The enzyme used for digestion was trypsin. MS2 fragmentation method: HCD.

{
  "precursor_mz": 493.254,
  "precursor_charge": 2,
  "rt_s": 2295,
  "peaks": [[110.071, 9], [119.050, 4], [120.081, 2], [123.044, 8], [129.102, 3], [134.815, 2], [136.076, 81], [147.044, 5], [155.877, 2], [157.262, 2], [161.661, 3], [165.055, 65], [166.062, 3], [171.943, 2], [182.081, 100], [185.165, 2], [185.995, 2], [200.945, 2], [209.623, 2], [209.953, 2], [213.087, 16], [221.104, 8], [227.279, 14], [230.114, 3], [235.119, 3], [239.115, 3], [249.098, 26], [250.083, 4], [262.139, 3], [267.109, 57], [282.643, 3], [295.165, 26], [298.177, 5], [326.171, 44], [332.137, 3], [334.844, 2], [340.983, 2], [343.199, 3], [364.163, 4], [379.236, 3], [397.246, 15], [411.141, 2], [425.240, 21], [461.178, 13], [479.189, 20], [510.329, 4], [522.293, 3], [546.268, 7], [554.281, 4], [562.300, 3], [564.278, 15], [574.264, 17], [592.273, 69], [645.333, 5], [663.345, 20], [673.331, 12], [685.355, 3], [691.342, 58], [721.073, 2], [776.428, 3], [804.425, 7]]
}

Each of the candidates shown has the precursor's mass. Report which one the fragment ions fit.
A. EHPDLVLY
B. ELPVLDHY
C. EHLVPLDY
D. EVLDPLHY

A

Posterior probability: 0.99
Explained peaks: 110.07 [imm H], 136.08 [imm Y], 182.08 [y1], 213.09 [internal-PD], 235.12 [internal-HP], 239.12 [a2], 249.10 [b2-H2O], 267.11 [b2], 295.17 [y2], 326.17 [internal-PDL], 364.16 [b3], 425.24 [internal-PDLV], 461.18 [b4-H2O], 479.19 [b4], 564.28 [a5], 574.26 [b5-H2O], 592.27 [b5], 663.35 [a6], 673.33 [b6-H2O], 691.34 [b6], 776.43 [a7], 804.43 [b7]